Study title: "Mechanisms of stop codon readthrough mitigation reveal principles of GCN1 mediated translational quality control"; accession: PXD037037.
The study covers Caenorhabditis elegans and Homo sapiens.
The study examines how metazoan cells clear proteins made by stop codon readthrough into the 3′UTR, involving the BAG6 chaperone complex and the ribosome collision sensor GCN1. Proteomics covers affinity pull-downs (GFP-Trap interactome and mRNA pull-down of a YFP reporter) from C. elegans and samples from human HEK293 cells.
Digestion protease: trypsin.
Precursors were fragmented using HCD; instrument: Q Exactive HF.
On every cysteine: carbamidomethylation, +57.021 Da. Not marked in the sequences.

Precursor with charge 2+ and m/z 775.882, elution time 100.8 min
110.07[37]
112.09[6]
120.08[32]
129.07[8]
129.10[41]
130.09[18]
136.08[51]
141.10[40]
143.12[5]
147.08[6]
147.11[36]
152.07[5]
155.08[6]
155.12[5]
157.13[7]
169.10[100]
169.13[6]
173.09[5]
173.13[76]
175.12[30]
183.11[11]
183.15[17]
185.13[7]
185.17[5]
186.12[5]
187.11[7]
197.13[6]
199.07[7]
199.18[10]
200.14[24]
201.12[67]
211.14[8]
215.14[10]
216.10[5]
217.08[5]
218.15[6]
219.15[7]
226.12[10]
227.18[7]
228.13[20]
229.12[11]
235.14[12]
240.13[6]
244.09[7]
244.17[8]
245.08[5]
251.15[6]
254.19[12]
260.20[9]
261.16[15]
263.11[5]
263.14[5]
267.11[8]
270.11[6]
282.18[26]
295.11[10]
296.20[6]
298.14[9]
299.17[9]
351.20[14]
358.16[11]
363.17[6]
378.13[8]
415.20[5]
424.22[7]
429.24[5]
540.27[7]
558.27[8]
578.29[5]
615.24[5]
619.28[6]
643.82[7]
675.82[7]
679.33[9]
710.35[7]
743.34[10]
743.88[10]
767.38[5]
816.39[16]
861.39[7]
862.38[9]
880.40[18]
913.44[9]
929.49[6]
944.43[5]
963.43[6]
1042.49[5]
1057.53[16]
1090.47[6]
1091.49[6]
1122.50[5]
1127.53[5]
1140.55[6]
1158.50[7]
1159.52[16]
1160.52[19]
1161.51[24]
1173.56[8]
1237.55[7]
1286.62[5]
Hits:
1. SLLDEIHTAM[+15.9949]YNK (0.99)
Modified residues: oxidation on M10
Molecular formula: C67H107N17O23S
Theoretical neutral mass: 1549.7446 Da
Cleavages seen: 9 of 12
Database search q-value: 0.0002
Organism: Caenorhabditis elegans
Measured neutral mass: 1549.749 Da
Order not fixed by the main ion series: S1-L2, T8-M10
Assigned peaks: a2 at 173.13 | b2 at 201.12 | immonium Y at 136.08 | y1-H2O at 129.10 | immonium H at 110.07 | y1 at 147.11 | y1-NH3 at 130.09 | y7 at 880.40 | y7-CH4SO at 816.39 | y2 at 261.16 | internal LDE at 358.16 | b2-H2O at 183.11 | p-CH4SO^2+ at 743.88 | y6 at 743.34 | y7-H2O at 862.38 | b5 at 558.27 | y11-CH4SO^2+ at 643.82 | y10 at 1237.55 | y3 at 424.22 | b5-H2O at 540.27 | y11^2+ at 675.82 | y10^2+ at 619.28 | y6-H2O^2+ at 363.17 | b3-H2O at 296.20 | b4 at 429.24 | y5-CH4SO at 578.29 | p-NH3^2+ at 767.38 | y9 at 1122.50 | b10 at 1127.53